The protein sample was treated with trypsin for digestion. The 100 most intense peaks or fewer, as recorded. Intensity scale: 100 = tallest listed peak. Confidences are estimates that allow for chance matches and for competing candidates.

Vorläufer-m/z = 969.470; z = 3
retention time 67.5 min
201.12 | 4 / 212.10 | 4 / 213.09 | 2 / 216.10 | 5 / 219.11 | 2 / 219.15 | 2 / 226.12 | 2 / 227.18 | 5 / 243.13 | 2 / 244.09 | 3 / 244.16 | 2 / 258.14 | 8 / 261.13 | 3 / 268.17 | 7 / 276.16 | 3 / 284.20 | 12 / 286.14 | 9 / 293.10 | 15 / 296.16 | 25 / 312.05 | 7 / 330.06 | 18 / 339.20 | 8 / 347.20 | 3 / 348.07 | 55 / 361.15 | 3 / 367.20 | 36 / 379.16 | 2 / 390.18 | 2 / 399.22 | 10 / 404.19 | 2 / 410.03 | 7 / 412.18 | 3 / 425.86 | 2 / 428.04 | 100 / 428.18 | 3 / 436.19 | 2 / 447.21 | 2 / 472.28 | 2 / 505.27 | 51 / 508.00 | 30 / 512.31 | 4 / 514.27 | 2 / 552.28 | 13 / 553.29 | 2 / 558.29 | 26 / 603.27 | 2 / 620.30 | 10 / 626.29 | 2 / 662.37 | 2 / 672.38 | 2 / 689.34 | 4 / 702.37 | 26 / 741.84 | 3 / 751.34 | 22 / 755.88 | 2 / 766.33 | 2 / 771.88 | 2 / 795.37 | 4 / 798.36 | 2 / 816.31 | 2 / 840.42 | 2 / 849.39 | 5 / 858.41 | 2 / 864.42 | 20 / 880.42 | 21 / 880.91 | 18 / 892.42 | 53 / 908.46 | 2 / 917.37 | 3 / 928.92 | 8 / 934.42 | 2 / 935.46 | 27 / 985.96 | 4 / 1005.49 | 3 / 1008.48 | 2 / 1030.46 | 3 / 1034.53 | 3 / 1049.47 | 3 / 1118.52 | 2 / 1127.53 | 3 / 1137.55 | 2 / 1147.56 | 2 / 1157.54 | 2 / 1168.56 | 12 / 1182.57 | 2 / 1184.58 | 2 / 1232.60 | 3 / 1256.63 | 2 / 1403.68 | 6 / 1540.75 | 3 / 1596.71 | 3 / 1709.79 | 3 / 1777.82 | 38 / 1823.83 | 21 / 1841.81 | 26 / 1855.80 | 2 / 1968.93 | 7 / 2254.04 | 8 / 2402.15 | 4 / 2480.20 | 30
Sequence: NTYGAFASLELAQHFVEQNDLPNAEK
ID confidence: high
Alternative assignments: none
Mods: none; Formula: C129H192N34O43; Theoretical neutral mass: 2905.3883 Da; Precursor neutral mass: 2905.388 Da; Order not shown by the fragments: N1-T2, A5-Q13, E17-D20, P22-N23, E25-K26
Peak assignments: 558.29 is y5, 620.30 is y11-NH3(2+), 258.14 is y2-H2O, 1403.68 is y12, 216.10 is b2, 1540.75 is y13, 361.15 is b3-H2O, 276.16 is y2, 347.20 is y3, 379.16 is b3, 1157.54 is y10, 1118.52 is b20(2+), 1256.63 is y11, 436.19 is b4